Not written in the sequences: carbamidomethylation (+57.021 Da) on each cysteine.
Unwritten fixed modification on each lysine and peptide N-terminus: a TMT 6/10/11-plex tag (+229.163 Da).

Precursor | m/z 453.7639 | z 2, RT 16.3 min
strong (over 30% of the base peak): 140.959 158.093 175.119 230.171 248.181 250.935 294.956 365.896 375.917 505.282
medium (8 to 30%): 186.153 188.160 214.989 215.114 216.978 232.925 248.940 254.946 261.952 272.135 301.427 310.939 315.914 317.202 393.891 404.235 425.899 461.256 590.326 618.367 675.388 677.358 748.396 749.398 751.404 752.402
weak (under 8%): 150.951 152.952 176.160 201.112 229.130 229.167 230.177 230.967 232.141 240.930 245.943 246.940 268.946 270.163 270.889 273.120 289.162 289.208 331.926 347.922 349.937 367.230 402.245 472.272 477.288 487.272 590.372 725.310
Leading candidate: SSTLGGR
Estimated confidence: firm, 99%
Molecular formula: C34[13C]4H68N11[15N]O13
Monoisotopic mass: 905.5133 Da
Cleavages seen: 6 of 6
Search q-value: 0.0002
Protein match: Prickle-like protein 2 (Prickle2, Q80Y24)
Protein positions: 822-828
Annotated peaks: 175.119 (y1), 232.141 (y2), 289.162 (y3), 402.245 (y4), 590.326 (y6), 317.202 (b1), 404.235 (b2), 505.282 (b3), 618.367 (b4), 675.388 (b5), 158.093 (y1-NH3), 215.114 (y2-NH3), 272.135 (y3-NH3), 487.272 (b3-H2O), 289.208 (a1), 477.288 (a3), 590.372 (a4), 230.171 (whole tag)

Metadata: Species of origin: Mus musculus. Insoluble proteome of hippocampus from 12-month-old wild-type and N40K transgenic mice (splicing-related Alzheimer's disease model) was profiled to find protein changes in insoluble fractions. Samples were TMT-multiplexed and fractionated by basic pH reverse-phase chromatography before LC-MS/MS. Sample details: run type: fraction series; material: hippocampus; time: 12 months of age; extract: RIPA-insoluble fraction (8 M urea, 2% SDS); tmt mix: wild type and N40K transgenic; fraction: 35. Proteins were cut into peptides with trypsin. Spectra were recorded on Q Exactive HF using HCD fragmentation.